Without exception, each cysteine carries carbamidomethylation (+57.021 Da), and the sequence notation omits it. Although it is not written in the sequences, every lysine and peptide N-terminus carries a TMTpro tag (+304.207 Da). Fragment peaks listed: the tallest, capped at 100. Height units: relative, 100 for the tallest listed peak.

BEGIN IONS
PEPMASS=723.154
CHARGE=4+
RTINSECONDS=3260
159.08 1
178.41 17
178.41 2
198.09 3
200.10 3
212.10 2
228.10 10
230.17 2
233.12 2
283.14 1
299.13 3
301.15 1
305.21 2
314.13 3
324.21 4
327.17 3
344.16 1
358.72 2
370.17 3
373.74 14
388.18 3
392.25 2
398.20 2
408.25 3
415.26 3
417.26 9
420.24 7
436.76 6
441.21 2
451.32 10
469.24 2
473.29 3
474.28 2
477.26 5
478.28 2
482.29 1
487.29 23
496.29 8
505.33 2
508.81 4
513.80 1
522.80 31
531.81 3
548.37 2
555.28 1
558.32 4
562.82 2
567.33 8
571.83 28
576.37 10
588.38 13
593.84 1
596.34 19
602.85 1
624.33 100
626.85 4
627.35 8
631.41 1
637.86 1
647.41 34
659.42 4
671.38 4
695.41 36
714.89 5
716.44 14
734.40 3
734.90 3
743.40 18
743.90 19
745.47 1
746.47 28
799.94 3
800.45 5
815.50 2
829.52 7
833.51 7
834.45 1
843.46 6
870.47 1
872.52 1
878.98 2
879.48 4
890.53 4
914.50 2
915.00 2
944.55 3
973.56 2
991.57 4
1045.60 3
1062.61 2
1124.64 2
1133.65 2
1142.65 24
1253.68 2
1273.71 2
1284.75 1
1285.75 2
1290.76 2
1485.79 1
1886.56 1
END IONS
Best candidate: SLAAVSGTAAASLGSAQPTDLGAHK
ID confidence: 99%
Other possibilities: -
Molecular formula: C112[13C]14H211N31[15N]4O41
Calculated mass: 2888.5853 Da
Explained intensity: 48%
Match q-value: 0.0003
Source protein: Interferon regulatory factor 2-binding protein 2 (IRF2BP2, Q7Z5L9)
Observed mass: 2888.587 Da
Stretches of unproven order: A16-Q17
Peaks accounted for: 159.08 -> int GT, 200.10 -> int AQ, 301.15 -> int GTAA, 305.21 -> cleaved tag, 314.13 -> int PTD, 327.17 -> int QPT, 344.16 -> int GSAQ, 358.72 -> y(4)^2, 392.25 -> b(1), 398.20 -> int AQPT, 415.26 -> y(5)^2, 451.32 -> y(1), 505.33 -> b(2), 548.37 -> a(3), 555.28 -> int PTDLGA, 562.82 -> y(8)-H2O^2, 571.83 -> y(8)^2, 576.37 -> b(3), 588.38 -> y(2), 626.85 -> y(9)-H2O^2, 627.35 -> y(9)-NH3^2, 647.41 -> b(4), 659.42 -> y(3), 671.38 -> y(10)^2, 714.89 -> y(11)^2, 716.44 -> y(4), 734.40 -> y(12)-H2O^2, 734.90 -> y(12)-NH3^2, 743.40 -> y(12)^2, 743.90 -> y(12)^2 isotope, 746.47 -> b(5), 799.94 -> y(13)^2, 800.45 -> y(13)^2 isotope, 815.50 -> b(6)-H2O, 829.52 -> y(5), 833.51 -> b(6), 834.45 -> y(14)-H2O^2, 843.46 -> y(14)^2, 870.47 -> y(15)-NH3^2, 872.52 -> b(7)-H2O, 878.98 -> y(15)^2, 879.48 -> y(15)^2 isotope, 890.53 -> b(7), 914.50 -> y(16)^2, 915.00 -> y(16)^2 isotope, 944.55 -> y(6), 973.56 -> b(8)-H2O, 991.57 -> b(8), 1045.60 -> y(7), 1062.61 -> b(9), 1124.64 -> y(8)-H2O, 1133.65 -> b(10), 1142.65 -> y(8), 1253.68 -> y(9)-NH3, 1273.71 -> b(12)-H2O, 1485.79 -> y(12)

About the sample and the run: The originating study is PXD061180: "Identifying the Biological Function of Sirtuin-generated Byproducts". organism=Homo sapiens. Experimental condition: strain: HCT116; material: cell lysate; extract: soluble fraction after 48-58 °C heat gradient; multiplexed treatments: water control, O-acetyl-ADP-ribose, ADP-ribose, nicotinamide, NAD, AMP (1 mM each). Enzyme: trypsin. The spectra come from Orbitrap Fusion Lumos, and fragmentation was by HCD.